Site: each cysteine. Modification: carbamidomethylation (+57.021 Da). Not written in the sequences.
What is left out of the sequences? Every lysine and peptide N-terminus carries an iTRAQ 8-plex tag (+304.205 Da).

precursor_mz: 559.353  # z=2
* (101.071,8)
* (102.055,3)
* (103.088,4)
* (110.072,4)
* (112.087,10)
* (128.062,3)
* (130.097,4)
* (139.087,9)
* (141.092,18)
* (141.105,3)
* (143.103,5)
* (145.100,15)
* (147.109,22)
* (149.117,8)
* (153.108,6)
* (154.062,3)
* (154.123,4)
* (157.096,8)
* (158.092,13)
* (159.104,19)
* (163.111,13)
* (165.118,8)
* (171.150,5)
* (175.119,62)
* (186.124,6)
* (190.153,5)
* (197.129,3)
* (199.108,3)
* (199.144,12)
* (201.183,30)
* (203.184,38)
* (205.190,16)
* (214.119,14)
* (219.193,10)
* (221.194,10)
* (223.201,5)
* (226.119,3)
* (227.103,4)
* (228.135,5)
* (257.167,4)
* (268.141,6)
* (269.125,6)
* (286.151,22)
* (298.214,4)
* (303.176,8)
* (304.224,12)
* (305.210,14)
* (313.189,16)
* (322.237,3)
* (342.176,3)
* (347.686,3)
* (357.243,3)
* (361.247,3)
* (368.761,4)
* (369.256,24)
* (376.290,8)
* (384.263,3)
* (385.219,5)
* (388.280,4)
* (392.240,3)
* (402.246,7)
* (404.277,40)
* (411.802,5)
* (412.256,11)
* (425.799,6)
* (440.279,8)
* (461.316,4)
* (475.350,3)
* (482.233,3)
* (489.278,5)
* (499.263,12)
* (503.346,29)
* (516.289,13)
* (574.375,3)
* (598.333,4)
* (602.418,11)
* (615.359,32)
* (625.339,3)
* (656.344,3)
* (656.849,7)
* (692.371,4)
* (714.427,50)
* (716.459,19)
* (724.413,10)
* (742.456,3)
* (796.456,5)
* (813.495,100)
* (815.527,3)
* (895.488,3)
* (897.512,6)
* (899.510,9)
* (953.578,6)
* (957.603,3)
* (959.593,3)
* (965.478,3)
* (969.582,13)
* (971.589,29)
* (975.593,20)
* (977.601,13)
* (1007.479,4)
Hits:
1. VVVNVQR (0.99)
Mods: only the fixed ones; Formula: C42[13C]7H88N15[15N]O13; Matched intensity: 37%; Bond coverage: 6 of 6; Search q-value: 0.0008; Protein: Ras GTPase-activating protein 4B (LOC102184306, A0A452G8W3); Organism: Capra hircus
Labelled peaks: 175.119 y1 +R | 303.176 y2 +Q | 402.246 y3 +V | 516.289 y4 +N | 615.359 y5 +V | 714.427 y6 +V | 404.277 b1 +V | 503.346 b2 +V | 602.418 b3 +V | 716.459 b4 +N | 815.527 b5 +V | 158.092 y1-NH3 | 286.151 y2-NH3 | 385.219 y3-NH3 | 499.263 y4-NH3 | 598.333 y5-NH3 | 376.290 a1 | 475.350 a2 | 313.189 VVN internal | 342.176 NVQ internal | 412.256 VVNV internal | 101.071 immonium Q | 112.087 immonium R-NH3 | 305.210 tag ion

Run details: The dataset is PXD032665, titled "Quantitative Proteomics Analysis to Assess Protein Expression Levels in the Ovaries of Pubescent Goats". Organism(s): Capra hircus. Conditions of this sample: strain: Anhui white goat; material: ovary; itraq mix: prepubertal and pubertal ovaries. Digest: trypsin. MS/MS acquired on Q Exactive HF.